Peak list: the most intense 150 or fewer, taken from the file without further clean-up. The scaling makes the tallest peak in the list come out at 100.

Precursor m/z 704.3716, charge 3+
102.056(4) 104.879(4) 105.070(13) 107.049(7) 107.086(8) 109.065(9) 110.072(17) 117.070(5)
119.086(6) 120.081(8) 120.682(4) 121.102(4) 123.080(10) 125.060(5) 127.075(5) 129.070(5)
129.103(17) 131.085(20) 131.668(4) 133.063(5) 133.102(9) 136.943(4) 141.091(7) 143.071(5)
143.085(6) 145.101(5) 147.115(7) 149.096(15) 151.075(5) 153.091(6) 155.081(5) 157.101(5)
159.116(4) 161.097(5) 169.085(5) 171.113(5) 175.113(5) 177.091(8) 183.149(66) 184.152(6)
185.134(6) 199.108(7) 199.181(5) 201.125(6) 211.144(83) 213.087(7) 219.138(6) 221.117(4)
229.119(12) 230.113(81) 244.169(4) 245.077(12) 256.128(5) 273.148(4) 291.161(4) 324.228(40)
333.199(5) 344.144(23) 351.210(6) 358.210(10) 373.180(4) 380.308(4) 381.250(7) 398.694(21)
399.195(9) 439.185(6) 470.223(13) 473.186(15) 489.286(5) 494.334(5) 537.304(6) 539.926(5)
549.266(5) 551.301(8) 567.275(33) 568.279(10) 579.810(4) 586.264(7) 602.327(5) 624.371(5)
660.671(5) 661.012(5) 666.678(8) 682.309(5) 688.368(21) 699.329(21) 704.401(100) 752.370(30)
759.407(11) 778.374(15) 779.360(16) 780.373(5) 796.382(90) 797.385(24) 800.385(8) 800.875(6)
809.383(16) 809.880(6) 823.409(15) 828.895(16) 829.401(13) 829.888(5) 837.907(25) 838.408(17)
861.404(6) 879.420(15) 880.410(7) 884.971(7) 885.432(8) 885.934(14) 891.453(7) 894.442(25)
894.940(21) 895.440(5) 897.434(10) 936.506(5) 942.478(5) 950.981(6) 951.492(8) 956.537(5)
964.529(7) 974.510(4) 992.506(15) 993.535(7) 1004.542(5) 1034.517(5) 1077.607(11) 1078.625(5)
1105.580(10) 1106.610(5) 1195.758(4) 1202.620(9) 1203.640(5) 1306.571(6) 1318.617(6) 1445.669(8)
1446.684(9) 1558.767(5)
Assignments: no ion series assigned
Plausible peptides: unassigned
Neutral mass: 2110.093 Da

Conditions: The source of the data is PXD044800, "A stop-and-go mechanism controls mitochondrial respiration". Derived from Saccharomyces cerevisiae. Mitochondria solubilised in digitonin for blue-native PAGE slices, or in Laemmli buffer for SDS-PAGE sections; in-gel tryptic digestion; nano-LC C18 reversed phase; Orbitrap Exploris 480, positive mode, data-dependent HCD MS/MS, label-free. The sample: material: mitochondria. Digestion of the proteins employed trypsin. Acquisition was done on Orbitrap Exploris 480.